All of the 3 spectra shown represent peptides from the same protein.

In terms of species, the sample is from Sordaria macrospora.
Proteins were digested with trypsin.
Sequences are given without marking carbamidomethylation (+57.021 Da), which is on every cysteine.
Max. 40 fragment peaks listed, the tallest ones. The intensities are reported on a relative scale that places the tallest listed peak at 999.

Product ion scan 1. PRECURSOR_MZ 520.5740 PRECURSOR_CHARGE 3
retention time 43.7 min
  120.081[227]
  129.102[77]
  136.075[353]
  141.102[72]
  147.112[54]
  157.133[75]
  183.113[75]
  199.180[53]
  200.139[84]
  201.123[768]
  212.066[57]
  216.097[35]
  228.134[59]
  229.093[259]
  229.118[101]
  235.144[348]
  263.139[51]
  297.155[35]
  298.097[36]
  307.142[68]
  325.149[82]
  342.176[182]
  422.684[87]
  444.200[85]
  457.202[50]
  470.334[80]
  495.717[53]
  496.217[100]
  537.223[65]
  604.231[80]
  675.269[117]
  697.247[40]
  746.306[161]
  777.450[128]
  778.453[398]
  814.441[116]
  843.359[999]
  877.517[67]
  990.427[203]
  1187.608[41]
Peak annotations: 147.112 y1; 307.142 y2; 444.200 y3; 604.231 y4; 675.269 y5; 746.306 y6; 843.359 y7; 990.427 y8; 495.717 y8^2; 229.118 b2; 457.202 b4; 129.102 y1-H2O; 325.149 b3-H2O; 201.123 a2; 200.139 internal LN-CO; 228.134 internal LN; 229.093 internal NN; 298.097 internal CH; 342.176 internal LNN; 537.223 internal PAACH; 120.081 immonium F
Candidate: DLNNIFPAACHCK, 99%

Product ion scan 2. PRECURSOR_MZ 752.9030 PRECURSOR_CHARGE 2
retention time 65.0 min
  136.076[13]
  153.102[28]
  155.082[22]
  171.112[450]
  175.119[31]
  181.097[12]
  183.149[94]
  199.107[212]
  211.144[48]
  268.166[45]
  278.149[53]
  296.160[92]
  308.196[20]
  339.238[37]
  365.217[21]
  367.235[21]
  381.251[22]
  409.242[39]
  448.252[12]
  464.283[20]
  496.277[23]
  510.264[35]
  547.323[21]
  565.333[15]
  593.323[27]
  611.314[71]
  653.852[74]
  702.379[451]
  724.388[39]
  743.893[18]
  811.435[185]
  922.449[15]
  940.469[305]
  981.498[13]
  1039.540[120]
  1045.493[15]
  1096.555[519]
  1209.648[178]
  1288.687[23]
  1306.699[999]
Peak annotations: 175.119 y1; 510.264 y4; 611.314 y5; 811.435 y7; 940.469 y8; 1039.540 y9; 1096.555 y10; 1209.648 y11; 1306.699 y12; 653.852 y12^2; 702.379 y13^2; 199.107 b2; 296.160 b3; 409.242 b4; 565.333 b6; 1288.687 y12-H2O; 181.097 b2-H2O; 278.149 b3-H2O; 448.252 b5-H2O; 547.323 b6-H2O; 171.112 a2; 268.166 a3; 381.251 a4; 743.893 parent-H2O^2; 183.149 internal PL-CO; 211.144 internal PL; 308.196 internal PPL; 365.217 internal PPLG; 367.235 internal PLGV; 464.283 internal PPLGV; 496.277 internal PLGVE
Candidate: TPPLGVESITSFTR, 99%

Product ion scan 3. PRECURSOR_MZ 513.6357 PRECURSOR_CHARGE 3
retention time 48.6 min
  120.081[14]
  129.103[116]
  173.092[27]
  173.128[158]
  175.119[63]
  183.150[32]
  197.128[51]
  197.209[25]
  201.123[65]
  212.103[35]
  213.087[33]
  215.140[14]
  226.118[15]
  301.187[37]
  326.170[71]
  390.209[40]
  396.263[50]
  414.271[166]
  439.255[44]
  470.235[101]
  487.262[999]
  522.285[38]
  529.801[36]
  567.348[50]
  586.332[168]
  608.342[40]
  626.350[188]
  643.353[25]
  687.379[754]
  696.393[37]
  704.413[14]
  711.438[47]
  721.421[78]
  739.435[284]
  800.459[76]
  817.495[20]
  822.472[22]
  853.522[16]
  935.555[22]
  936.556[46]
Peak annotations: 175.119 y1; 390.209 y3; 487.262 y4; 586.332 y5; 687.379 y6; 800.459 y7; 173.092 b2; 301.187 b3; 414.271 b4; 626.350 b6; 739.435 b7; 470.235 y4-NH3; 396.263 b4-H2O; 608.342 b6-H2O; 721.421 b7-H2O; 935.555 b9-H2O; 711.438 a7; 173.128 internal TV-CO; 197.128 internal VP; 201.123 internal TV; 212.103 internal PN; 213.087 internal PD; 215.140 internal IT; 326.170 internal IPD; 439.255 internal IPDI
Candidate: ATKIPDIITVPNTR, 99%

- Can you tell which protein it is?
  CENP-V/GFA domain-containing protein (SMACR_06832, A0A8S8ZPA1).

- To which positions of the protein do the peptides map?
  ATKIPDIITVPNTR (171-184), DLNNIFPAACHCK (188-200), TPPLGVESITSFTR (260-273).

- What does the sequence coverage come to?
  A total of 41 of 413 residues (10%).